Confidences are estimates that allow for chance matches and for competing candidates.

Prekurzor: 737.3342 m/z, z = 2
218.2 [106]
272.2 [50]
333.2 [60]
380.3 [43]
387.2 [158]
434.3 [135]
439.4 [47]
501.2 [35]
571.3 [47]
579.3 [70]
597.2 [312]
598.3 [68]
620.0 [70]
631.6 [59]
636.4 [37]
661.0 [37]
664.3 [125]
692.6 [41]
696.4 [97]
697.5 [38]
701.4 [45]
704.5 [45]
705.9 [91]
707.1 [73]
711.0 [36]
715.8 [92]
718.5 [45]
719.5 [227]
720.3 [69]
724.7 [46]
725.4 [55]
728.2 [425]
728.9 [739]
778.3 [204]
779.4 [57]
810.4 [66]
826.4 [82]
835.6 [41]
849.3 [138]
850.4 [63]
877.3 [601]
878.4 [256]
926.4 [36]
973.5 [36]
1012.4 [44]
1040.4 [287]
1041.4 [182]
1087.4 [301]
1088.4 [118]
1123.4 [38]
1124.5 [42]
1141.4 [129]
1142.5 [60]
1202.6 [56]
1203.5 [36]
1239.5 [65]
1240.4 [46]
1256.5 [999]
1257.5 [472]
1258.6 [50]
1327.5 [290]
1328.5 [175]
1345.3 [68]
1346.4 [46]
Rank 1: RDDNYNVYTDAK
Probability: 99%
Alternative assignments: -
Formula: C62H92N18O24 | Calculated mass: 1472.6532 Da | Error: +0.4 ppm | Bond coverage: 10 of 11 | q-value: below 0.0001 | Measured neutral mass: 1472.654 Da | Order not fixed by the main ion series: R1-D2
What each peak is: y2 = 218.2, b2 = 272.2, y3 = 333.2, b3 = 387.2, y4 = 434.3, b4 = 501.2, y5-H2O = 579.3, y5 = 597.2, y5 13C = 598.3, b5 = 664.3, y6 = 696.4, y6 13C = 697.5, p-H2O++ = 728.2, b6 = 778.3, b6 13C = 779.4, y7 = 810.4, a7 = 849.3, b7 = 877.3, b7 13C = 878.4, y8 = 973.5, a8 = 1012.4, b8 = 1040.4, b8 13C = 1041.4, y9 = 1087.4, y9 13C = 1088.4, b9-H2O = 1123.4, b9-NH3 = 1124.5, b9 = 1141.4, b9 13C = 1142.5, y10 = 1202.6, y10 13C = 1203.5, b10-NH3 = 1239.5, b10-NH3 13C = 1240.4, b10 = 1256.5, b10 13C = 1257.5, b11 = 1327.5, b11 13C = 1328.5

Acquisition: Sample origin: Magallana gigas. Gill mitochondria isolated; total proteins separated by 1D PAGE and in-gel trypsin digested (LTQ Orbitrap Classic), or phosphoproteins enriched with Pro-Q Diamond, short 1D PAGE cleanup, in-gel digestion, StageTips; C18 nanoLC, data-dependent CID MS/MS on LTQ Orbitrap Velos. Sample details: material: gill mitochondria; extract: phosphoprotein-enriched mitochondrial proteins. Enzymatic digestion was performed using trypsin. Fragment masses are of low resolution, good to about 0.5 m/z.